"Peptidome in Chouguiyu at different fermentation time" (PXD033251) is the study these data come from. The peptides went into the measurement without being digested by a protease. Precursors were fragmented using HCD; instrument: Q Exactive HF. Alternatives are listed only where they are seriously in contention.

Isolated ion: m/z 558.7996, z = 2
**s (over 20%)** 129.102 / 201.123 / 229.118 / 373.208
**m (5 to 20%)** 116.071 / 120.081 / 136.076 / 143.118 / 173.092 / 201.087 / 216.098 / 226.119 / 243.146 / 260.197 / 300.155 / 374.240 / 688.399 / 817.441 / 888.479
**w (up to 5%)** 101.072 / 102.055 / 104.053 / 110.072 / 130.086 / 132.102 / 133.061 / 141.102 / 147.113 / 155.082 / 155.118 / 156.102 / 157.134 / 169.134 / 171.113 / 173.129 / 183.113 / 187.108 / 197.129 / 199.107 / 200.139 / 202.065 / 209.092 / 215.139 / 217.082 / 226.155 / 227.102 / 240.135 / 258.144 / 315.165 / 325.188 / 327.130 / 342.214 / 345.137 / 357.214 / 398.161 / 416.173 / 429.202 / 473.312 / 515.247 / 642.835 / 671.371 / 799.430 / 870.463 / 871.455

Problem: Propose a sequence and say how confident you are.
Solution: DIAESQVNKL - near certain, 99%

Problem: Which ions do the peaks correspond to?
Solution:
immonium Q 101.07
immonium E 102.06
y1 132.10
int(AE-CO) 173.09
int(AE) 201.09
a2 201.12
int(SQ) 216.10
int(ES) 217.08
b2 229.12
int(NK) 243.15
y2 260.20
b3 300.16
int(SQV) 315.17
int(VNK) 342.21
y3-NH3 357.21
y3 374.24
b4 429.20
y4 473.31
y6-NH3 671.37
y6 688.40
y7-H2O 799.43
y7 817.44
y8-H2O 870.46
y8-NH3 871.46
y8 888.48

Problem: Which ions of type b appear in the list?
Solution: b2, b3 and b4.

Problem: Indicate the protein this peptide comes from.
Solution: Slow skeletal muscle myosin heavy chain isoform 1 (V5RFJ8), residues 1915 to 1924; the same sequence is also encoded elsewhere (other genes: 5).

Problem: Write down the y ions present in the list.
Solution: y1, y2, y3, y4, y6, y7 and y8.